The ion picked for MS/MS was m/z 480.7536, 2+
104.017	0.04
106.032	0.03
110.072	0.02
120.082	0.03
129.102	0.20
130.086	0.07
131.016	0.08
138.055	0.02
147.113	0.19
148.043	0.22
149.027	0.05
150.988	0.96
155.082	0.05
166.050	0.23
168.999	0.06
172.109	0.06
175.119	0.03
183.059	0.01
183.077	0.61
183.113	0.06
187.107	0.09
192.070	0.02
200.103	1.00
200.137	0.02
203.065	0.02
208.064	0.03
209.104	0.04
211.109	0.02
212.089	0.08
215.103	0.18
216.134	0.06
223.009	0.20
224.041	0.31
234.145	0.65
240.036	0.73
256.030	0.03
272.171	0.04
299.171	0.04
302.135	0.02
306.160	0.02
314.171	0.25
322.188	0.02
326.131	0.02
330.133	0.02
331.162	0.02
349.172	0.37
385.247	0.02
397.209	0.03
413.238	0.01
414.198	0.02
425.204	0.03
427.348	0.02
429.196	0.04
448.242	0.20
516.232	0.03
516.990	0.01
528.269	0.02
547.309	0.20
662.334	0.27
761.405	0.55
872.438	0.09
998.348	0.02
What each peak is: y1-18 (129.102); y1-17 (130.086); y1 (147.113); a2 (172.109); b2-17 (183.077); internal VD-28 (187.107); b2 (200.103); internal DS (203.065); internal VD (215.103); y2-18 (216.134); y2 (234.145); b3 (299.171); internal VDS (302.135); internal VDV (314.171); y3-18 (331.162); y3 (349.172); internal VDVV (413.238); b4 (414.198); internal DVVD (429.196); y4 (448.242); y5 (547.309); y6 (662.334); y7 (761.405); y8-17 (872.438)
Peptide call: AQVDVVDSK (prob. 0.99)
Monoisotopic mass: 959.4924 Da
Cleavages seen: 7 of 8
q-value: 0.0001
From protein: Putative adenine deaminase YerA (yerA, O34909)
Position in protein: 15-23
Protein's organism: Bacillus subtilis

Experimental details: Sample source (organism): Bacillus subtilis subsp. subtilis str. 168. Sample conditions: strain: 168. Digestion enzyme: trypsin. Measurements were performed with Q Exactive as the instrument.